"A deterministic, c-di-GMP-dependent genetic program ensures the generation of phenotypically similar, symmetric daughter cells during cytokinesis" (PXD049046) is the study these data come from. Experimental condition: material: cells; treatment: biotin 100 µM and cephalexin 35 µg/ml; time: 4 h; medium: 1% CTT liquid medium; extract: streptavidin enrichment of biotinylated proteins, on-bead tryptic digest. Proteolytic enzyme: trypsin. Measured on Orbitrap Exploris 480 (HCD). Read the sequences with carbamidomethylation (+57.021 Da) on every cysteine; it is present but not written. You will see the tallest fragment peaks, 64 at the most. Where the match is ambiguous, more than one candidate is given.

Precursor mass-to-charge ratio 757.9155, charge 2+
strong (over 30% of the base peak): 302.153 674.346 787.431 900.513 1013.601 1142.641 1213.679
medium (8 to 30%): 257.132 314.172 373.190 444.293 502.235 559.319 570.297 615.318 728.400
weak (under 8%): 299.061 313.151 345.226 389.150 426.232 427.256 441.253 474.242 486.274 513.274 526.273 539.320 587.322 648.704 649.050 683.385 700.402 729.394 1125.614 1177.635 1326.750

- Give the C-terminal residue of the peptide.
  Arginine (R)

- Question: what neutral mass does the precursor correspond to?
  1513.816 Da. Working: subtract the proton mass 1.00728 from the m/z, then multiply by 2.

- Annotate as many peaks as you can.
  [(900.513, "y8+"), (787.431, "y7+"), (1013.601, "y9+"), (1213.679, "y11+"), (674.346, "y6+"), (1142.641, "y10+"), (302.153, "b3+"), (559.319, "y5+"), (615.318, "b6+"), (502.235, "b5+"), (373.190, "b4+"), (314.172, "internal IAE"), (444.293, "y4+"), (728.400, "b7+"), (427.256, "internal IAEL"), (587.322, "a6+"), (345.226, "y3+"), (1326.750, "y12+"), (700.402, "a7+"), (1125.614, "y10-NH3+")]

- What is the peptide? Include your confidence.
  GMIAELLIDDVVAR, 0.99

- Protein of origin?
  Penicillin acylase (BHS09_14020, A0AAE6FZB9), residues 550 to 563.